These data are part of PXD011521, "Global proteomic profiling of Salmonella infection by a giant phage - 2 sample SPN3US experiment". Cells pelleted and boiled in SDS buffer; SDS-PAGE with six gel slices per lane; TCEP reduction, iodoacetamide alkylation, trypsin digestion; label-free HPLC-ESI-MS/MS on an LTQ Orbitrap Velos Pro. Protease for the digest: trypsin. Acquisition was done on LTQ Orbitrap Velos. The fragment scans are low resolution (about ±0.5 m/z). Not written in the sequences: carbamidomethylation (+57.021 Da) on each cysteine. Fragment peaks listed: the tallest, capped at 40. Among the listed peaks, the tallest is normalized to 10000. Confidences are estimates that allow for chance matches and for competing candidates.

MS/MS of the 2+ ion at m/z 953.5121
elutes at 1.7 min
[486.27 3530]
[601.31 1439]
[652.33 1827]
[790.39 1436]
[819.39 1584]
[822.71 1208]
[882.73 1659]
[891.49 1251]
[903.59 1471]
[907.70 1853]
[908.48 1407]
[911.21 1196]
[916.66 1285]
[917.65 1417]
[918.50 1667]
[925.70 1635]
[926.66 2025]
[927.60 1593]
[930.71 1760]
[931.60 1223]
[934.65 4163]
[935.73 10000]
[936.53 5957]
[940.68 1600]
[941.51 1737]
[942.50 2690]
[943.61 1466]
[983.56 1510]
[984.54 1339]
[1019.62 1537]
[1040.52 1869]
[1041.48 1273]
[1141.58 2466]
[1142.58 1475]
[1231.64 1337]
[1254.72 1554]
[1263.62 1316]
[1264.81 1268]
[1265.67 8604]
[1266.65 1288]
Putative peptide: (pyro)-QLAEQVLTHLDLSGIASK
Confidence in the match: 90%
Cleavages seen: 6 of 17 | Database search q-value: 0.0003 | Residues whose order the peaks leave open: Q1-V6, L12-K18
Ions assigned:
1141.58,y11
1040.52,y10
652.33,b6
1254.72,y12
1142.58,y11 isotope
903.59,y9
790.39,y8
1231.64,b11
1041.48,y10 isotope